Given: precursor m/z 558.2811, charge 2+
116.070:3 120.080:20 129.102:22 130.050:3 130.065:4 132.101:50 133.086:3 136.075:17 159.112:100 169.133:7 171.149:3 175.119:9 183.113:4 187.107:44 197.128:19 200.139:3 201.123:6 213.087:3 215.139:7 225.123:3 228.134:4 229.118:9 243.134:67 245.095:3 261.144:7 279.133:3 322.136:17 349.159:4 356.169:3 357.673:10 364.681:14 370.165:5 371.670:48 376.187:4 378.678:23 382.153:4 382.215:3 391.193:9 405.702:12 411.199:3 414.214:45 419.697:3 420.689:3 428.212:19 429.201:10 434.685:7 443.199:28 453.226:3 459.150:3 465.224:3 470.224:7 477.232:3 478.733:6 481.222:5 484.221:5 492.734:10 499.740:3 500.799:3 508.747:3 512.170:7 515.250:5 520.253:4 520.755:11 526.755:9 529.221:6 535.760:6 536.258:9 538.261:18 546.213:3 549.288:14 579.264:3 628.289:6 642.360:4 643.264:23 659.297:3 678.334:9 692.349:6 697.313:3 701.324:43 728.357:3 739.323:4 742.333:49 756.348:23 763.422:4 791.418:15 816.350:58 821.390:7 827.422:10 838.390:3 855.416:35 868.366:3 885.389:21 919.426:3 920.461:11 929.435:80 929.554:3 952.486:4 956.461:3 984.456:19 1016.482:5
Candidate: VPM[+15.9949]HFNLEL
Estimated confidence: high
Close rivals: none
Mods: oxidation on M3; Elemental formula: C51H78N12O14S; Calculated mass: 1114.5481 Da; Precursor error: -0.4 ppm; Bonds covered: 7 of 8; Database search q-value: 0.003; Protein match: Intermembrane lipid transfer protein VPS13A (VPS13A, Q96RL7); Protein positions: 742-750; Organism: Homo sapiens
Assigned peaks: y1+ +L = 132.10, y2+ +E = 261.14, y7+ = 919.43, y8+ +P = 1016.48, y8++ = 508.75, b2+ +VP = 197.13, b4+ +M[+15.9949]H = 481.22, b5+ +F = 628.29, b6+ +N = 742.33, b6++ = 371.67, b7+ +L = 855.42, b7++ = 428.21, b8+ +E = 984.46, b8++ = 492.73, y2-H2O+ = 243.13, y8-CH4SO+ = 952.49, y8-H2O++ = 499.74, b6-CH4SO+ = 678.33, b7-CH4SO+ = 791.42, b7-NH3+ = 838.39, b7-NH3++ = 419.70, b8-CH4SO+ = 920.46, b8-NH3++ = 484.22, a2+ = 169.13, a4+ = 453.23, a7+ = 827.42, a8+ = 956.46, int. PM[+15.9949]H = 382.15, int. PM[+15.9949]HF = 529.22, int. M[+15.9949]HFN = 546.21, int. PM[+15.9949]HFN = 643.26, int. PM[+15.9949]HFNL = 756.35, immonium F = 120.08

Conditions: Sample organism: Homo sapiens. Conditions of this sample: strain: LP-1; material: cell line MHC class I immunopeptides; extract: 50% acetonitrile C18 elution. Which protease was used? None; the peptides were measured undigested. Acquisition: HCD on Q Exactive.